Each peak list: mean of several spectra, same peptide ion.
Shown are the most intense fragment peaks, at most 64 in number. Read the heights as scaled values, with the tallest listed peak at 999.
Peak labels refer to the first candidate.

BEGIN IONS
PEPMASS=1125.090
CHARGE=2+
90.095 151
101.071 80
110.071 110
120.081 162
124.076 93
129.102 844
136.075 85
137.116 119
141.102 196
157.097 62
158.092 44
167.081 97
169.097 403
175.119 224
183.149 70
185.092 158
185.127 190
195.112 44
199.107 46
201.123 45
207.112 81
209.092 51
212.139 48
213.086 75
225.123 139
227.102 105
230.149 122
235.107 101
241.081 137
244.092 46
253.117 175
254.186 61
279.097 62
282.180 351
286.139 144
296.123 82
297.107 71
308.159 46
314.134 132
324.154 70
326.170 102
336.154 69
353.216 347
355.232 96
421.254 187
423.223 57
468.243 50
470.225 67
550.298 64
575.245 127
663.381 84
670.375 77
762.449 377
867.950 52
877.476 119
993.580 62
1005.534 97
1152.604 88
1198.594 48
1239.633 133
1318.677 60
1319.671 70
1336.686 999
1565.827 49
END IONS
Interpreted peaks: Q immonium = 101.071, F immonium = 120.081, y1-NH3 = 158.092, y1 = 175.119, y3 = 421.254, y4 = 550.298, internal-PSFQD = 575.245, y5 = 663.381, y6 = 762.449, y7 = 877.476, y8 = 1005.534, y9 = 1152.604, y10 = 1239.633, y11-H2O = 1318.677, y11-NH3 = 1319.671, y11 = 1336.686, y13 = 1565.827
Assignment: GIK[Label:13C(6)15N(2)]M[Oxidation]ETTKPSFQDVLEFVR
Assignment confidence: 99%
Formula: C94[13C]6H161N23[15N]2O31S | Theoretical neutral mass: 2248.1653 Da | Backbone bonds with an ion: 11 of 18 | Residues whose order the peaks leave open: G1-T6, T7-K8, F17-V18

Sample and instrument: Sample source (organism): Escherichia coli. MS/MS fragmentation: HCD.